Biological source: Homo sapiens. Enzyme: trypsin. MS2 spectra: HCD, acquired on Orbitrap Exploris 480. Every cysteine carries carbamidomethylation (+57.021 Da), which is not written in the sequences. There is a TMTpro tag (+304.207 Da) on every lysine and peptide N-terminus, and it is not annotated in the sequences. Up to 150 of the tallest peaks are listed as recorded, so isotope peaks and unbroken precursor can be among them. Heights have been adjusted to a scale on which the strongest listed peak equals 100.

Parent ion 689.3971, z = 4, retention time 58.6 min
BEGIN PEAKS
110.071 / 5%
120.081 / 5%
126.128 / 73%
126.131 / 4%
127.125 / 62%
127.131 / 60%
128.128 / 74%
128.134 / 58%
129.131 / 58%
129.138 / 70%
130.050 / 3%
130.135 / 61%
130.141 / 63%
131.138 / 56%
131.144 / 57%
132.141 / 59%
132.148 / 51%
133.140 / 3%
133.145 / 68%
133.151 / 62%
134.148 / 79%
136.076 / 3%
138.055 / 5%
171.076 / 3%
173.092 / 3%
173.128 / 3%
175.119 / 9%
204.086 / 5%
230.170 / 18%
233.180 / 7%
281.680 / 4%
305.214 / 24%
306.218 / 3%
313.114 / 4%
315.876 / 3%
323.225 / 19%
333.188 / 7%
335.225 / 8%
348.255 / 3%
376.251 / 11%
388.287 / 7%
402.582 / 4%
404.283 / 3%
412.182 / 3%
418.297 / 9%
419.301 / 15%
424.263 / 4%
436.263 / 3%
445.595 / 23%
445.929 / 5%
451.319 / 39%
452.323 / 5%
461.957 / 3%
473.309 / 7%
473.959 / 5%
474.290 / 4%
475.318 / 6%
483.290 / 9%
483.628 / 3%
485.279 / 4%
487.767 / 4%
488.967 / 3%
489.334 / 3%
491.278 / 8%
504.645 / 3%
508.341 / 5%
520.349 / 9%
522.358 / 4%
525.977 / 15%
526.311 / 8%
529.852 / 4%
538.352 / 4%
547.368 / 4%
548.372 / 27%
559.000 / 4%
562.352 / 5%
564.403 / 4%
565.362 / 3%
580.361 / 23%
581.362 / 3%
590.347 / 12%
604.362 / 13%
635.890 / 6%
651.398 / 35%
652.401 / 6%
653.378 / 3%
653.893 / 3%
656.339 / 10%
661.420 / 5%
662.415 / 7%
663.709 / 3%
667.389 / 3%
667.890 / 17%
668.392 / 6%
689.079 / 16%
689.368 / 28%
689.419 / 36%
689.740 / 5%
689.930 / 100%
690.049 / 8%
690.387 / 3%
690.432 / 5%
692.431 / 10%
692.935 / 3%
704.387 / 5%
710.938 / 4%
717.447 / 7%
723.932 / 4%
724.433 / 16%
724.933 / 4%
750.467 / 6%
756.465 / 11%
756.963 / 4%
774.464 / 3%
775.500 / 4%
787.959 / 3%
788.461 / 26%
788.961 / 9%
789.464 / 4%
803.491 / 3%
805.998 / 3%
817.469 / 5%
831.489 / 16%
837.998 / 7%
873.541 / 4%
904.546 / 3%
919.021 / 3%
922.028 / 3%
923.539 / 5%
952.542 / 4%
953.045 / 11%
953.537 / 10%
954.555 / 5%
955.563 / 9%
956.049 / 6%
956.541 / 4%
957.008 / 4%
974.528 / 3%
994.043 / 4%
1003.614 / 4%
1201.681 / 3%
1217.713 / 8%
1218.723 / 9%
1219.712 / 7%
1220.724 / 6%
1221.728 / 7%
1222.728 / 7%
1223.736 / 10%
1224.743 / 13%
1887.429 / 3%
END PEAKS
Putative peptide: KAHLM[Oxidation]EIQVN[Deamidated]GGTVAEK [likely, 75%]; or KAHLM[Oxidation]EIQVNGGTVAEK selected as M+1 [long shot, 15%]
Organism: Homo sapiens
Peaks accounted for, assuming the first: 110.071 is immonium H | 126.128 is tag reporter | 126.131 is tag reporter | 127.125 is tag reporter | 127.131 is tag reporter | 128.128 is tag reporter | 128.134 is tag reporter | 129.131 is tag reporter | 129.138 is tag reporter | 130.135 is tag reporter | 130.141 is tag reporter | 131.138 is tag reporter | 131.144 is tag reporter | 132.141 is tag reporter | 132.148 is tag reporter | 133.140 is tag reporter | 133.145 is tag reporter | 133.151 is tag reporter | 134.148 is tag reporter | 281.680 is y2-H2O 2+ | 305.214 is tag ion | 306.218 is tag ion isotope | 315.876 is b3 3+ | 402.582 is b5 3+ | 445.595 is b6 3+ | 445.929 is b6 3+ isotope | 451.319 is y1 | 452.323 is y1 isotope | 473.309 is b3 2+ | 525.977 is b8 3+ | 526.311 is b8 3+ isotope | 529.852 is b4 2+ | 559.000 is b9 3+ | 562.352 is y2-H2O | 580.361 is y2 | 581.362 is y2 isotope | 651.398 is y3 | 652.401 is y3 isotope | 667.890 is b6 2+ | 668.392 is b6 2+ isotope | 724.433 is b7 2+ | 724.933 is b7 2+ isotope | 750.467 is y4 | 788.461 is b8 2+ | 788.961 is b8 2+ isotope | 789.464 is b8 2+ 2nd isotope | 837.998 is b9 2+ | 994.043 is b13-H2O 2+